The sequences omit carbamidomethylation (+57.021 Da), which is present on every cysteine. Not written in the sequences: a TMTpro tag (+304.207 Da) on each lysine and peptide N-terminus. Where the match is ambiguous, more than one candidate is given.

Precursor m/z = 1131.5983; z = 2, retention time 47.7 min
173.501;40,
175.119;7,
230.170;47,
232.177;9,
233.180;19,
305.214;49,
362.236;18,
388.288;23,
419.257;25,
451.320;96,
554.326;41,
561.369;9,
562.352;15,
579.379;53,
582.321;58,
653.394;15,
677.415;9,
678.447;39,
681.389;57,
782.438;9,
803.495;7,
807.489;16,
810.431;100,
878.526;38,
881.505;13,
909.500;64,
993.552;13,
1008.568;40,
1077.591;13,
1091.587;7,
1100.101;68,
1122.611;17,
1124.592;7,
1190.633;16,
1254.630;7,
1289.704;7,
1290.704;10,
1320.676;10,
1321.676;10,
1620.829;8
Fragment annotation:
| m/z | ion |
|---|---|
| 305.214 | whole tag |
| 362.236 | b1+ |
| 419.257 | b2+ |
| 451.320 | y1+ |
| 554.326 | a3+ |
| 561.369 | y2-H2O+ |
| 562.352 | y2-NH3+ |
| 579.379 | y2+ |
| 582.321 | b3+ |
| 653.394 | a4+ |
| 678.447 | y3+ |
| 681.389 | b4+ |
| 782.438 | a5+ |
| 807.489 | y4+ |
| 810.431 | b5+ |
| 878.526 | y5+ |
| 881.505 | a6+ |
| 909.500 | b6+ |
| 993.552 | y6+ |
| 1008.568 | b7+ |
| 1122.611 | b8+ |
| 1190.633 | y8-CH4SO+ |
| 1254.630 | y8+ |
| 1289.704 | y9-CH4SO+ |
| 1290.704 | y9-CH4SO+ isotope |
| 1320.676 | b10-CH4SO+ |
| 1321.676 | b10-CH4SO+ isotope |
Sequences that fit: {"GGYVEVVNM(+15.99)DAEVQK": "99%"}
Calculated monoisotopic mass: 2261.1859 Da
Backbone bonds with an ion: 14 of 14
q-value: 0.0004
Organism: Rattus norvegicus
Precursor neutral mass: 2261.182 Da
Residues whose order the peaks leave open: none

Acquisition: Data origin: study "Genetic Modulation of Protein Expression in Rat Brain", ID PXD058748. Sample source (organism): Rattus norvegicus. Experimental condition: material: whole brain. Proteolysis was carried out with trypsin. Instrument = Orbitrap Fusion; fragmentation = HCD.